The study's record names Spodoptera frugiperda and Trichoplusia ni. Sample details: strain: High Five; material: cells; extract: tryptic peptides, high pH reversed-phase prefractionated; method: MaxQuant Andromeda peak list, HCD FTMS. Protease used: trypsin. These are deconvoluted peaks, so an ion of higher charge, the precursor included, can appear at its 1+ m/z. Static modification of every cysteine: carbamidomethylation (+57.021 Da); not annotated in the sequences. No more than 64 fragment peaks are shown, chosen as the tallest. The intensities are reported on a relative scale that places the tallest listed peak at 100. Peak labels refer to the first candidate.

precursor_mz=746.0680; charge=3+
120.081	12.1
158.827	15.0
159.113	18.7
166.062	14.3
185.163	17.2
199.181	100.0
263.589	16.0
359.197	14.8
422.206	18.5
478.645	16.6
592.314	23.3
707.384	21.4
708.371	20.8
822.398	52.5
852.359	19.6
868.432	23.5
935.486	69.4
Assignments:
- a2, 199.181
- y9, 935.486
- y8, 822.398
- y7, 707.384
- y20+++, 708.371
- F immonium, 120.081
Sequence: IIPNKSEGTFTIIDTGIGMTK
Posterior probability: 0.60
Other contenders: another sequence or form [0.40]
Observed mass: 2235.182 Da